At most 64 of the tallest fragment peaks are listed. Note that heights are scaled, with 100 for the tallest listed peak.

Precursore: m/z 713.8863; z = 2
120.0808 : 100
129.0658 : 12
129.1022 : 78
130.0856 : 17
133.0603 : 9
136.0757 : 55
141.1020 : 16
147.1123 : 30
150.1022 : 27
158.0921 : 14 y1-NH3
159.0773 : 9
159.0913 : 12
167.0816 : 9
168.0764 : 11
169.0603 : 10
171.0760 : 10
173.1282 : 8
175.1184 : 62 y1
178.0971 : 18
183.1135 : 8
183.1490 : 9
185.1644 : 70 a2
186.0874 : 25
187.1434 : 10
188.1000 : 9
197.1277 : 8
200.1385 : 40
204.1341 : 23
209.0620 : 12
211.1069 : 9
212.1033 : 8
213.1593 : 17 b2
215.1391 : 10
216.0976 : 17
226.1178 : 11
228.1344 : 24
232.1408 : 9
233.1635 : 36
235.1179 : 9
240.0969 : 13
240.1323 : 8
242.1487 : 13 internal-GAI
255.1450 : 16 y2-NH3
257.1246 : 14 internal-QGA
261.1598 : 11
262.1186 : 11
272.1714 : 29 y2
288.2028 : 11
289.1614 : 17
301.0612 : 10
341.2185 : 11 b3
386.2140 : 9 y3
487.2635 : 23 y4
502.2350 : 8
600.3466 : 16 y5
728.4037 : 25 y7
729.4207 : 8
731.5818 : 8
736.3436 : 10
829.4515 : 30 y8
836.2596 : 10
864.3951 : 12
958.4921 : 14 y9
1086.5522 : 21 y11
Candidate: LVQGAETGAITNPR
Reliability: 99%
Could also be: none found
Calculated mass: 1425.7576 Da
Precursor mass error: +0.3 ppm
From protein: Dihydroxy-acid dehydratase (ilvD, R4Z228)
Position in protein: 555-568
Order not shown by the fragments: L1-V2, G4-A5, G8-A9

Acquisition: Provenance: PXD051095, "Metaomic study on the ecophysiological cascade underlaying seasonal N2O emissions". Recorded for this sample: organism: wastewater treatment plant microbial community; extract: total protein, tryptic peptides. The digest was prepared with trypsin. The fragmentation method was HCD, and the measurements were made on Q Exactive Plus.